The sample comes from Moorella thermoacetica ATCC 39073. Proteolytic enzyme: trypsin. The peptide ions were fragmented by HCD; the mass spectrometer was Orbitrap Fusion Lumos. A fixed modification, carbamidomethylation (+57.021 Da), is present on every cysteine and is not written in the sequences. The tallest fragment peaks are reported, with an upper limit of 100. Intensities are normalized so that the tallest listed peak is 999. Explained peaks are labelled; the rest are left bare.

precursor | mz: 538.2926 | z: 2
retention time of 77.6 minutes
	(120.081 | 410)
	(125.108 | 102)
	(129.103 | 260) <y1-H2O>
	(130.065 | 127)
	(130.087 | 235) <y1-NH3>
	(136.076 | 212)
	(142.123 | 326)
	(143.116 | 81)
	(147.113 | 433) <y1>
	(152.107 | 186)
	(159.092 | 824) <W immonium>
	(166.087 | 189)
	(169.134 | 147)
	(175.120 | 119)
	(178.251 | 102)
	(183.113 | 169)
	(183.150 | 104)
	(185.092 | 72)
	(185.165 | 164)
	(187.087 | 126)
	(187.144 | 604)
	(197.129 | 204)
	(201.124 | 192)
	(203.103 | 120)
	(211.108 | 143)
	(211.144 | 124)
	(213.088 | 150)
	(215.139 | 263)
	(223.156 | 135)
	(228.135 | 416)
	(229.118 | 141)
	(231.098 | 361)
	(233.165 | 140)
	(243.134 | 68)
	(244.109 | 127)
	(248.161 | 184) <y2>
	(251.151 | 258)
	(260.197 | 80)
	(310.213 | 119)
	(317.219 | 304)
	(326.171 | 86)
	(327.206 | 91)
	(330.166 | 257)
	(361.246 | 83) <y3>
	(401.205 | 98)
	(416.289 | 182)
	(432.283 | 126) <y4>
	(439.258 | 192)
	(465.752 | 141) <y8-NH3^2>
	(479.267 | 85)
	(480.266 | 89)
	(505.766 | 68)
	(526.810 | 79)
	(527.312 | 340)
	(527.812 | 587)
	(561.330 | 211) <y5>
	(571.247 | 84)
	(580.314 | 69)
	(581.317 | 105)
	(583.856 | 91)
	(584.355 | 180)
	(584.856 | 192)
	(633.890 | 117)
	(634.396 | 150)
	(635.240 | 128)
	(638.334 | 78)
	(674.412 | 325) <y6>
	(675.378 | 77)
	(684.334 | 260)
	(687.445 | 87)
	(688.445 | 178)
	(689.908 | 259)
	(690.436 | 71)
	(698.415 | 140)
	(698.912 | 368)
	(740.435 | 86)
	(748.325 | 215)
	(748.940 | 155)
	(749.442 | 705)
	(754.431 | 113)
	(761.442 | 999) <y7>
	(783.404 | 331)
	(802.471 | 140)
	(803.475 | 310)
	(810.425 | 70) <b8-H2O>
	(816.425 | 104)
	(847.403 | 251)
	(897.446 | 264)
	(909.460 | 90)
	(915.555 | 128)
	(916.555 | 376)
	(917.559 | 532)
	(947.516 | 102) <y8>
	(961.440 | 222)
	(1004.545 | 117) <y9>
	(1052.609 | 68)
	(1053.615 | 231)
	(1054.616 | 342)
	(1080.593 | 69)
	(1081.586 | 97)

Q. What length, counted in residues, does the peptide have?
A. 10 amino acid residues.

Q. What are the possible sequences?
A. AGWSLEALTK
Match confidence: high

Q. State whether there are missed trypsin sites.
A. Missed cleavages: none.

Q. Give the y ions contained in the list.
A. y1, y2, y3, y4, y5, y6, y7, y8 and y9.